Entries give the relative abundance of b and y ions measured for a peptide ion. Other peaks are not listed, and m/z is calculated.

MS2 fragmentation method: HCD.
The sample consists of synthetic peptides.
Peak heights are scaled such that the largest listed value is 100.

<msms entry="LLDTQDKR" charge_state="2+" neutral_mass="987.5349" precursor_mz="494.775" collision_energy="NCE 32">
<masses>762.374 175.119 438.233 381.691 647.347 227.175 342.202 875.458 303.214</masses>
<heights>100 43 43 33 29 23 19 19 17</heights>
<assignment>"y6" "y1" "y7(2+)" "y6(2+)" "y5" "b2" "b3" "y7" "y2"</assignment>
</msms>

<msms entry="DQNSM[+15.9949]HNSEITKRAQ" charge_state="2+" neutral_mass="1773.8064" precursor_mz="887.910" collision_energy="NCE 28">
<masses>830.397 603.357 1046.559 1183.618 374.215 766.368 814.876 932.516 244.093 445.168 592.313 665.830 716.441 779.357 843.305</masses>
<heights>100 60 60 60 40 40 40 40 20 20 20 20 20 20 20</heights>
<assignment>"y14(2+)" "y5" "y9" "y10" "y3" "y13(2+)" "b14(2+)" "y8" "b2" "b4" "y10(2+)" "y11(2+)" "y6" "b13(2+)" "b7"</assignment>
</msms>

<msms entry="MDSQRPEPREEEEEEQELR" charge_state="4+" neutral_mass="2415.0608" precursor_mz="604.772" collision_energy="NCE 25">
<masses>762.347 724.005 807.347 871.868 545.304 417.246 674.347 742.825 288.203 936.389 247.075 600.275 786.860 175.119 538.567 581.581 803.389 273.156 595.762 624.595 694.994 1000.419 337.677 495.553 678.304 844.362 899.908 309.637 402.198 618.266 652.308</masses>
<heights>100 51 38 37 31 20 18 15 14 13 12 12 9 7 7 7 6 4 4 4 3 3 2 2 2 2 2 1 1 1 1</heights>
<assignment>"y18(3+)" "y17(3+)" "b13(2+)" "b14(2+)" "y4" "y3" "y5" "b12(2+)" "y2" "b15(2+)" "b2" "y14(3+)" "y12(2+)" "y1" "b13(3+)" "b14(3+)" "y6" "y4(2+)" "y9(2+)" "b15(3+)" "y16(3+)" "b16(2+)" "y5(2+)" "b12(3+)" "b11(2+)" "b7" "y14(2+)" "b5(2+)" "y6(2+)" "b5" "y15(3+)"</assignment>
</msms>

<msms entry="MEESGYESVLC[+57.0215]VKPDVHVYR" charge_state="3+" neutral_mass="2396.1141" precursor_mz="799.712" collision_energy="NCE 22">
<masses>1069.023 1004.501 261.090 960.985 850.943 390.133 786.422 932.475 1133.544 477.165 636.830 693.372 885.458 507.280 697.250</masses>
<heights>100 61 57 35 26 22 22 22 17 9 9 9 9 4 4</heights>
<assignment>"y18(2+)" "y17(2+)" "b2" "y16(2+)" "y14(2+)" "b3" "y13(2+)" "y15(2+)" "y19(2+)" "b4" "y10(2+)" "y11(2+)" "y7" "y8(2+)" "b6"</assignment>
</msms>

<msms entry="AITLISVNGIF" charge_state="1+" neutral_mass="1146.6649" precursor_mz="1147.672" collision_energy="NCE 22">
<masses>869.509 982.593 512.344 399.260 636.335 599.376 698.445 812.488 749.419 286.176 963.551 862.503 166.086 279.170</masses>
<heights>100 69 61 54 34 33 26 20 14 7 7 6 4 2</heights>
<assignment>"b9" "b10" "b5" "b4" "y6" "b6" "b7" "b8" "y7" "b3" "y9" "y8" "y1" "y2"</assignment>
</msms>

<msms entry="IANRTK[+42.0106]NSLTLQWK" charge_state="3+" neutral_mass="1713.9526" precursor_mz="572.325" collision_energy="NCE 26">
<masses>801.442 765.923 675.382 464.254 185.128 788.466 989.541 574.335 875.499 927.501 333.192 420.738 726.426 147.113 461.251 840.469 363.716 520.796 571.320 1040.585 299.171 338.195 708.902 556.320 1141.632</masses>
<heights>100 70 47 17 14 13 12 11 11 10 9 8 8 7 7 6 4 4 4 4 3 2 2 1 1</heights>
<assignment>"y13(2+)" "y12(2+)" "y5" "b8(2+)" "b2" "y6" "y8" "y4" "y7" "b8" "y2" "b7(2+)" "b6" "y1" "y3" "b7" "b6(2+)" "b9(2+)" "b10(2+)" "b9" "b3" "y5(2+)" "y11(2+)" "b5" "b10"</assignment>
</msms>

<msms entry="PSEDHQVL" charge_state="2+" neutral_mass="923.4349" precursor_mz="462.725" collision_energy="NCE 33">
<masses>347.643 566.221 694.279 827.389 132.102 397.177 429.162 185.092 231.170 283.614 793.348 496.288 611.315 314.135</masses>
<heights>100 46 24 16 12 8 8 7 7 7 5 3 2 1</heights>
<assignment>"b6(2+)" "b5" "b6" "y7" "y1" "b7(2+)" "b4" "b2" "y2" "b5(2+)" "b7" "y4" "y5" "b3"</assignment>
</msms>

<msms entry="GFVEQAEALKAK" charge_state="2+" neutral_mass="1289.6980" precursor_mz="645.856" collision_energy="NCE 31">
<masses>730.446 147.113 205.097 987.547 858.504 543.811 304.166 218.150 346.245 494.277 659.409 617.346 530.366 433.208 1086.615 459.329 945.468 1144.600 429.756</masses>
<heights>100 92 92 85 77 65 54 46 42 35 31 27 23 19 19 15 15 15 12</heights>
<assignment>"y7" "y1" "b2" "y9" "y8" "y10(2+)" "b3" "y2" "y3" "y9(2+)" "y6" "y11(2+)" "y5" "b4" "y10" "y4" "b9" "b11" "y8(2+)"</assignment>
</msms>